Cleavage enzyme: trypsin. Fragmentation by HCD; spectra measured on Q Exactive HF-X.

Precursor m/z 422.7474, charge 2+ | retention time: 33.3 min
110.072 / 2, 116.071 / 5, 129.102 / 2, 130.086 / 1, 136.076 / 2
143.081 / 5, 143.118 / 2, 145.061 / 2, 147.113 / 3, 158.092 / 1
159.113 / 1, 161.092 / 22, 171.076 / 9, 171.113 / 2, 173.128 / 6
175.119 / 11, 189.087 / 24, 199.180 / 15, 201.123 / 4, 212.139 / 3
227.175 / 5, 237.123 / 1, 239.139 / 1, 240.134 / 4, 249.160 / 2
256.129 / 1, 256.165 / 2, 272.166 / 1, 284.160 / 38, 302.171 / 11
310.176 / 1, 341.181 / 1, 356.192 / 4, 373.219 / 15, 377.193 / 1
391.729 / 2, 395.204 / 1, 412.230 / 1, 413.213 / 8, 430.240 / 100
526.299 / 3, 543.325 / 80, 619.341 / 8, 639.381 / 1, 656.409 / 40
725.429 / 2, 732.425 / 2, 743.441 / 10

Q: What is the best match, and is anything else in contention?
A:
* TSLLGPTR - 99%

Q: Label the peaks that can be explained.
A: 143.118 (int. LG-CO), 158.092 (y1-NH3), 161.092 (a2), 171.076 (b2-H2O), 171.113 (int. LG), 173.128 (int. SL-CO), 175.119 (y1), 189.087 (b2), 199.180 (int. LL-CO), 201.123 (int. SL), 227.175 (int. LL), 256.129 (int. GPT), 272.166 (y5^2), 284.160 (b3-H2O), 302.171 (b3), 356.192 (y3-NH3), 373.219 (y3), 412.230 (y4-H2O), 413.213 (y4-NH3), 430.240 (y4), 526.299 (y5-NH3), 543.325 (y5), 639.381 (y6-NH3), 656.409 (y6), 725.429 (y7-H2O), 743.441 (y7)

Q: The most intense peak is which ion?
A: That peak, m/z 430.240, is y4: the last 4 residues (GPTR), charge 1+.